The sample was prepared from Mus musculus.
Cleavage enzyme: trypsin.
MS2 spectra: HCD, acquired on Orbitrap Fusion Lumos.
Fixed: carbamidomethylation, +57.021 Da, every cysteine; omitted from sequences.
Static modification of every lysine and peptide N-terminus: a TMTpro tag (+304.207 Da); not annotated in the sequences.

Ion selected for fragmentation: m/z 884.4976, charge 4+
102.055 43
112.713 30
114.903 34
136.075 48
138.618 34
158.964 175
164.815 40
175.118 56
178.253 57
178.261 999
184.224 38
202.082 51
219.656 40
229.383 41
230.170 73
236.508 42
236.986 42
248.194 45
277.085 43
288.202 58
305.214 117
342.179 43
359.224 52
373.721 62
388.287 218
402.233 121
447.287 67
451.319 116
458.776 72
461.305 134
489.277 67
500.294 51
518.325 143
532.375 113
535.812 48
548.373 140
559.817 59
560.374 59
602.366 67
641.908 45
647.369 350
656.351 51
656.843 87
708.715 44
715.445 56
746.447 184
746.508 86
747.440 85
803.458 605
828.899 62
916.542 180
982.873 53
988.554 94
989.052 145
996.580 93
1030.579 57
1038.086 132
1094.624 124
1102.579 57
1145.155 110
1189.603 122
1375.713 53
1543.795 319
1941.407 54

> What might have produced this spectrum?
AAAEVGINSETIVKPASVSEEELLNSIR (confident)

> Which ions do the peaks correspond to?
y1 175.118 | y2 288.202 | y4 489.277 | y5 602.366 | y6 715.445 | y9 1102.579 | y10 1189.603 | y12 1375.713 | y14 1543.795 | y15++ 988.554 | y16++ 1038.086 | y17++ 1094.624 | y18++ 1145.155 | b2 447.287 | b3 518.325 | b4 647.369 | b6 803.458 | b7 916.542 | b8 1030.579 | b14++ 996.580 | internal NS 202.082 | internal VK 532.375 | internal TIVK 746.508 | imm. E 102.055 | tag ion 305.214 | y15++ M+1 989.052

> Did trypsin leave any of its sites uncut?
None were missed.

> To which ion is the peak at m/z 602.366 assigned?
Peak at m/z 602.366, assigned y5: the last 5 residues (LNSIR), charge 1+.

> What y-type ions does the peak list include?
y1, y2, y4, y5, y6, y9, y10, y12, y14, y15, y16, y17 and y18.

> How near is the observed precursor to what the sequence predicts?
Theoretical m/z 884.4932; mass error +4.9 ppm.